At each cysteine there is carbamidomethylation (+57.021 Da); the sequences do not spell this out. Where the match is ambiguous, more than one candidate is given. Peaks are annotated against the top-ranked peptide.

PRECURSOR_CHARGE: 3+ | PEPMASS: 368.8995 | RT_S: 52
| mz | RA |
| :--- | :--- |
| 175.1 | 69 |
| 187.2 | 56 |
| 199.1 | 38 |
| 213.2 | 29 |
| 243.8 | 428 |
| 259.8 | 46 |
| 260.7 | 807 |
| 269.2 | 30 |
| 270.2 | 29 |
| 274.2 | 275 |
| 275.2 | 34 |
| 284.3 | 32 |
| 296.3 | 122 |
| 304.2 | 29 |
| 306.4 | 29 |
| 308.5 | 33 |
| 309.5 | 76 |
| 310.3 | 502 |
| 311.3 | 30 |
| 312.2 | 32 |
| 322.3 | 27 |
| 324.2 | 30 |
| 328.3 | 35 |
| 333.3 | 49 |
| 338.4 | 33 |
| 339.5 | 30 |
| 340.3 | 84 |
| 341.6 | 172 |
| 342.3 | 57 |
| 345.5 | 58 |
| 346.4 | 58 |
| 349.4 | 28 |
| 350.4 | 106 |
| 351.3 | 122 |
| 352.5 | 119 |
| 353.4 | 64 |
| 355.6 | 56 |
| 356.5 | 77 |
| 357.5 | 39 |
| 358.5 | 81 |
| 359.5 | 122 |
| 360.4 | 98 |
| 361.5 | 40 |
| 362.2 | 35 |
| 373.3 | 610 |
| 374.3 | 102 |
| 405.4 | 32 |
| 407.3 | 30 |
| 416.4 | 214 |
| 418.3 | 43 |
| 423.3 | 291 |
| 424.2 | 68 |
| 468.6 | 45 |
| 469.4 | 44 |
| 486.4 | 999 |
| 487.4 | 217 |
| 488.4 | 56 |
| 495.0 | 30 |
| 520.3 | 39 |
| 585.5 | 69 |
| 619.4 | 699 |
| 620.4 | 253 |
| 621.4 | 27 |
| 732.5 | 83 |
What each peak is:
175.1	y1 +R
274.2	y2 +V
373.3	y3 +V
486.4	y4 +L
243.8	y4^2+
585.5	y5 +V
341.6	y6^2+ +P
423.3	b4
520.3	b5 +P
260.7	b5^2+
619.4	b6 +V
732.5	b7 +L
416.4	b8^2+ +V
310.3	b6^2+ or b3
374.3	y3 13C
424.2	b4 13C
487.4	y4 13C
620.4	b6 13C
Call: HATLPVLVVR [0.99]
Chemical formula: C51H89N15O12
Observed mass: 1103.677 Da

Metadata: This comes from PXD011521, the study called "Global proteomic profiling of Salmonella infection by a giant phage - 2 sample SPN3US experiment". The peptides come from proteins digested with trypsin. Instrument = LTQ Orbitrap Velos. Fragment masses are of low resolution, good to about 0.5 m/z.